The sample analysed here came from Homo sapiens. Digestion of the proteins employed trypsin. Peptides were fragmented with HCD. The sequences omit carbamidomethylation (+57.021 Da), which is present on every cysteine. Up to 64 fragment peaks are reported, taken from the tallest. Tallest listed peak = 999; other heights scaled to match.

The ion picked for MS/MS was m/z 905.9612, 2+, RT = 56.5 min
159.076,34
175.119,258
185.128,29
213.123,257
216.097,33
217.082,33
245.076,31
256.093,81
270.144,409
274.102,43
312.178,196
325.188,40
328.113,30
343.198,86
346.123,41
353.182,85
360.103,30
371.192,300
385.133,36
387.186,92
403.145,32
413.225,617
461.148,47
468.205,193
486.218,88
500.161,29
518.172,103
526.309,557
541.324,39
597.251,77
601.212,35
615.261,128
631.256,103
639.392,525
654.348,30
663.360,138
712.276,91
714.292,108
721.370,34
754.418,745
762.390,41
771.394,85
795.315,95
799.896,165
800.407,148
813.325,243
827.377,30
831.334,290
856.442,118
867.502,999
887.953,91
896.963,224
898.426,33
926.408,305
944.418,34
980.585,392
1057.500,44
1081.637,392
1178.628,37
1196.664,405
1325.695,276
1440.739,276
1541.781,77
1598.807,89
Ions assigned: 175.119 -> y1; 312.178 -> y2; 413.225 -> y3; 526.309 -> y4; 639.392 -> y5; 754.418 -> y6; 867.502 -> y7; 980.585 -> y8; 1081.637 -> y9; 541.324 -> y9(2+); 1196.664 -> y10; 1325.695 -> y11; 663.360 -> y11(2+); 1440.739 -> y12; 1541.781 -> y13; 771.394 -> y13(2+); 1598.807 -> y14; 799.896 -> y14(2+); 856.442 -> y15(2+); 213.123 -> b2; 270.144 -> b3; 371.192 -> b4; 486.218 -> b5; 615.261 -> b6; 831.334 -> b8; 944.418 -> b9; 1057.500 -> b10; 654.348 -> y11-18(2+); 762.390 -> y13-18(2+); 353.182 -> b4-18; 468.205 -> b5-18; 597.251 -> b6-18; 712.276 -> b7-18; 813.325 -> b8-18; 926.408 -> b9-18; 185.128 -> a2; 343.198 -> a4; 896.963 -> precursor-18(2+); 159.076 -> GT internal; 217.082 -> TD internal; 245.076 -> DE internal; 256.093 -> GTD-18 internal; 274.102 -> GTD internal; 328.113 -> TDE-18 internal; 346.123 -> TDE internal; 360.103 -> DED internal; 387.186 -> LGTD internal; 403.145 -> GTDE internal; 461.148 -> TDED internal
Likeliest peptide: (+42.01)-GLGTDEDTIIDIITHR (0.99)
Error: -1.7 ppm
Backbone bonds with an ion: 15 of 15
Protein match: Annexin A6 (ANXA6, P08133)
Location: 378-393